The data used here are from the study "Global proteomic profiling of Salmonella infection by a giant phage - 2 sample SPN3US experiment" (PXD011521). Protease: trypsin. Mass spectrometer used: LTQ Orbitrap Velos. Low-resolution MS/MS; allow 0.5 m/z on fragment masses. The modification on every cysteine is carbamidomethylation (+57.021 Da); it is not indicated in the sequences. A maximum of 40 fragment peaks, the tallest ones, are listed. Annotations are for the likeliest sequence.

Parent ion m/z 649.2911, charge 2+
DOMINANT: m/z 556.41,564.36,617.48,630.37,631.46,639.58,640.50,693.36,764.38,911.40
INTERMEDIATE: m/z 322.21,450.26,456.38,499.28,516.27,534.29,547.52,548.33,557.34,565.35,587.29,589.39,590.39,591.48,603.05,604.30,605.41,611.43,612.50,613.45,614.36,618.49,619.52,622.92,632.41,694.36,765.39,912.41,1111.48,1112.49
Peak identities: {"322.21": "y2 +FR", "450.26": "y3 +Q", "564.36": "y4 +N", "693.36": "y5 +E", "764.38": "y6 +A", "911.40": "y7 +M[Oxidation]", "456.38": "y7++", "1111.48": "y9 +GE[Methyl]", "556.41": "y9++", "534.29": "b5", "605.41": "b6 +A", "516.27": "b5-H2O", "587.29": "b6-H2O", "640.50": "parent-H2O++", "565.35": "y4 13C", "694.36": "y5 13C", "765.39": "y6 13C", "912.41": "y7 13C", "1112.49": "y9 13C"}
Candidate sequences:
1. SVGE[Methyl]M[Oxidation]AENQFR | probable
Modifications: methylation on E4 and oxidation on M5
Elemental formula: C53H84N16O20S
Calculated monoisotopic mass: 1296.5769 Da
Error: -7.1 ppm
Explained intensity: 55%
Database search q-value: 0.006